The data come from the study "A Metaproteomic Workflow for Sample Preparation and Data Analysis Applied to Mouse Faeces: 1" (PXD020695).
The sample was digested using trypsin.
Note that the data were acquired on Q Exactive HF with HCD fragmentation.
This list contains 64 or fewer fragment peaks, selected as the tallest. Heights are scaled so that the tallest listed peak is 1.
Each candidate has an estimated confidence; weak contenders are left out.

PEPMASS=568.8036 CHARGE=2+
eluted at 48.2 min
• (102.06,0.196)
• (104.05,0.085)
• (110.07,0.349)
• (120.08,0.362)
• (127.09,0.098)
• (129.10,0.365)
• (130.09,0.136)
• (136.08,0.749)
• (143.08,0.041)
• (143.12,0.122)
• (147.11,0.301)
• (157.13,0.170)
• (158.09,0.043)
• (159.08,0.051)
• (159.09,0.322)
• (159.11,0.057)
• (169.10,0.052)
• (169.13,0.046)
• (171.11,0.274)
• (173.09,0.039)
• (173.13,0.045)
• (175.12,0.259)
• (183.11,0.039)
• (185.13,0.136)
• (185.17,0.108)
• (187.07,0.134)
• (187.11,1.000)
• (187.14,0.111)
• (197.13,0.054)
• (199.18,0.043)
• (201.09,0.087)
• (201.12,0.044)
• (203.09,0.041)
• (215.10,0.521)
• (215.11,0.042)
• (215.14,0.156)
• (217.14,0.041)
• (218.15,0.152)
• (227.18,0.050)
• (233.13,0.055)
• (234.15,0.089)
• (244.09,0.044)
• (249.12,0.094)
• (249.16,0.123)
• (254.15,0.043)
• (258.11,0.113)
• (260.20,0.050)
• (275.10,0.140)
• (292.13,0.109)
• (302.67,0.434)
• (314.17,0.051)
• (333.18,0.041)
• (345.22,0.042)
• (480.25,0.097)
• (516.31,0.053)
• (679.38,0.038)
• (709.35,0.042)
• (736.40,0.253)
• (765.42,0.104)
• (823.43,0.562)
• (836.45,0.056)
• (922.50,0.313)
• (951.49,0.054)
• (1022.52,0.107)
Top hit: DVVSGYVLER, probability 99%
Elemental formula: C50H81N13O17; Calculated mass: 1135.5873 Da; Mass error: +4.7 ppm; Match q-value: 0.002; Neutral mass: 1135.593 Da
Annotated peaks:
175.12,y1
516.31,y4
679.38,y5
736.40,y6
823.43,y7
922.50,y8
215.10,b2
314.17,b3
158.09,y1-NH3
187.11,a2
102.06,imm E
136.08,imm Y